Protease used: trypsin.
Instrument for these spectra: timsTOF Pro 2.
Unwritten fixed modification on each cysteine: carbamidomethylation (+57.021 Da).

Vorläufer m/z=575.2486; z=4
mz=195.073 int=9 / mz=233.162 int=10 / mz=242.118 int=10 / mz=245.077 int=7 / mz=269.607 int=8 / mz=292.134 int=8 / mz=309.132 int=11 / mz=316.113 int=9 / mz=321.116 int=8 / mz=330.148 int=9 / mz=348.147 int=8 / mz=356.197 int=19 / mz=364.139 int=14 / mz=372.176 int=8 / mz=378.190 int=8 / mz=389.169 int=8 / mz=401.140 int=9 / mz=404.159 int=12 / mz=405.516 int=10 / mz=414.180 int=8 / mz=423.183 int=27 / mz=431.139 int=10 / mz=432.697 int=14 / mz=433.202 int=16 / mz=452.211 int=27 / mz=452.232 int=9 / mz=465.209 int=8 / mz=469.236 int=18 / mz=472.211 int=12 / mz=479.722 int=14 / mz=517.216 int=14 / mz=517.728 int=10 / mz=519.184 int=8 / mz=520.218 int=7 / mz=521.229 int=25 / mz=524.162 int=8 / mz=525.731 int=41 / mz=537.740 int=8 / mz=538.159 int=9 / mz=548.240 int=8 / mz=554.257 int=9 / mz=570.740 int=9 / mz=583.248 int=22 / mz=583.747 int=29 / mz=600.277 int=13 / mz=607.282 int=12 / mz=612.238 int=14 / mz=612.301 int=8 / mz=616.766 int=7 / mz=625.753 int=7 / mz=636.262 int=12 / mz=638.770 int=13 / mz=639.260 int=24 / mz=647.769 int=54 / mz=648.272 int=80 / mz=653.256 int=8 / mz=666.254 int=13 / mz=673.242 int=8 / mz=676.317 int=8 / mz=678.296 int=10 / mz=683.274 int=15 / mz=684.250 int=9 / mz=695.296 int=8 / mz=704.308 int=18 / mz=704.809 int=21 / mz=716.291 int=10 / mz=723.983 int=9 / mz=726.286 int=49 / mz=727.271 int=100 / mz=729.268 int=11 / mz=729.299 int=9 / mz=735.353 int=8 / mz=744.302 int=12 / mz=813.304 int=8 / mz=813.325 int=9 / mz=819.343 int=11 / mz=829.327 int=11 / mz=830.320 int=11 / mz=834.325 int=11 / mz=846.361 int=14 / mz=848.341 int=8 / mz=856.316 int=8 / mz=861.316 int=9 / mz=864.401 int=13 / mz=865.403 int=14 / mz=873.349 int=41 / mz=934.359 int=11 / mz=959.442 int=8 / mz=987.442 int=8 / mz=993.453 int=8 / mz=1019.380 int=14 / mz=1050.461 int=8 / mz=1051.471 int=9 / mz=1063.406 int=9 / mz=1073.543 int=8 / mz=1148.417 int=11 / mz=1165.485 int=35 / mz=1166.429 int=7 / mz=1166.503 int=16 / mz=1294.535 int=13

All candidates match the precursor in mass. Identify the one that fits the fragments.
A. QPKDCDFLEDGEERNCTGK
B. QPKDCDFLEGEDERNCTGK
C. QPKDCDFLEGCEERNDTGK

(A)
Matching the b and y ions to the spectrum gives 16 for A, 13 for B and 9 for C.

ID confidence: near certain, 99%
Fragment annotation:
- 245.077: internal ED
- 316.113: internal GEE
- 364.139: b6-NH3 2+
- 389.169: y10 3+
- 404.159: internal KDC
- 431.139: internal EDGE
- 432.697: y7 2+
- 452.211: b4-NH3
- 465.209: y4
- 469.236: b4
- 472.211: internal GEER
- 517.216: y9-NH3 2+
- 519.184: internal KDCD
- 525.731: y9 2+
- 538.159: internal DCDF
- 570.740: precursor-H2O 4+
- 583.248: y10 2+
- 583.747: y10 2+ isotope
- 612.238: b5-NH3
- 638.770: y11-H2O 2+
- 639.260: y11-NH3 2+
- 647.769: y11 2+
- 648.272: y11 2+ isotope
- 695.296: y12-H2O 2+
- 704.308: y12 2+
- 704.809: y12 2+ isotope
- 723.983: y18 3+
- 726.286: b6-H2O
- 727.271: b6-NH3
- 735.353: y6
- 744.302: b6
- 864.401: y7
- 865.403: y7 isotope
- 873.349: b7-H2O
- 987.442: b8-NH3
- 993.453: y8
- 1050.461: y9
- 1051.471: y9 isotope
- 1165.485: y10
- 1294.535: y11